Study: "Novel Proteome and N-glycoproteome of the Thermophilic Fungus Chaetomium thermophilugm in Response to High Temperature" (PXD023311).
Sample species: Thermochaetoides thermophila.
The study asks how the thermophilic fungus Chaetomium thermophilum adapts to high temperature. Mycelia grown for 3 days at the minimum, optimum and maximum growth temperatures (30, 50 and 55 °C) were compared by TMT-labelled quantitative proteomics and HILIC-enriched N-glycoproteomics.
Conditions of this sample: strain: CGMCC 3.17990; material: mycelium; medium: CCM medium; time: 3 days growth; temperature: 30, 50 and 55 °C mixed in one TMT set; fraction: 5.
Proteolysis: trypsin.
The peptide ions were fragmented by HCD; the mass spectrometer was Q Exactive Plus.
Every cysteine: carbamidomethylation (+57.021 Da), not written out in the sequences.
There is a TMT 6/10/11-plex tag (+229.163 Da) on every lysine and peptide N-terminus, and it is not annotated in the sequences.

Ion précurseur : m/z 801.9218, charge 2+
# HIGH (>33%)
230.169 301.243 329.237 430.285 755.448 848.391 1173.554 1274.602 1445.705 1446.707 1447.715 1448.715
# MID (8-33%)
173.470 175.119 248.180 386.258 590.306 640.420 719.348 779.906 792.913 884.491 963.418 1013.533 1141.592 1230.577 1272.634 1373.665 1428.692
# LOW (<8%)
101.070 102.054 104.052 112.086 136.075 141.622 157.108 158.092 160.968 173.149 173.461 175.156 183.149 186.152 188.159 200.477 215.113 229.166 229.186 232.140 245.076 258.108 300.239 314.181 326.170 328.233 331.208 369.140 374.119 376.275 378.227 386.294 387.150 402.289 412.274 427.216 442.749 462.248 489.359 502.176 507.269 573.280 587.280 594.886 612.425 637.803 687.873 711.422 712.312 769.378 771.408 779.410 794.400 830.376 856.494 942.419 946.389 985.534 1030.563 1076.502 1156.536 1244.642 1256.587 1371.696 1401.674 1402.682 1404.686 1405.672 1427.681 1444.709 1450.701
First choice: VTPIDEEQMVGR - 0.99
Modifications: only the fixed ones
Formula: C65[13C]4H116N17[15N]O23S
Explained intensity: 67%
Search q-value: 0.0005
Protein: Large ribosomal subunit protein mL50 (CTHT_0044990, G0S991)
Residues: 370-381
Species: Chaetomium thermophilum
Ions assigned:
ion	m/z
imm Q	101.070
imm E	102.054
imm M	104.052
imm R-NH3	112.086
y(1)-H2O	157.108
y(1)-NH3	158.092
y(1)	175.119
y(2)-NH3	215.113
whole tag	230.169
y(2)	232.140
internal-DE	245.076
internal-EQ	258.108
a(1)	301.243
y(3)-NH3	314.181
internal-PID	326.170
b(1)	329.237
y(3)	331.208
internal-EEQ-H2O	369.140
internal-DEE	374.119
internal-EEQ	387.150
a(2)	402.289
b(2)-H2O	412.274
internal-TPID	427.216
b(2)	430.285
y(4)	462.248
internal-DEEQ	502.176
y(5)-NH3	573.280
y(10)^2+	587.280
y(5)	590.306
a(4)	612.425
y(11)^2+	637.803
b(4)	640.420
internal-PIDEEQ	712.312
y(6)	719.348
b(5)	755.448
precursor-H2O^2+	792.913
y(7)-H2O	830.376
y(7)	848.391
a(6)	856.494
b(6)	884.491
y(8)-NH3	946.389
y(8)	963.418
a(7)	985.534
b(7)	1013.533
y(9)	1076.502
b(8)	1141.592
y(10)-NH3	1156.536
y(10)	1173.554
a(9)	1244.642
y(11)-H2O	1256.587
b(9)	1272.634
y(11)	1274.602
b(10)	1371.696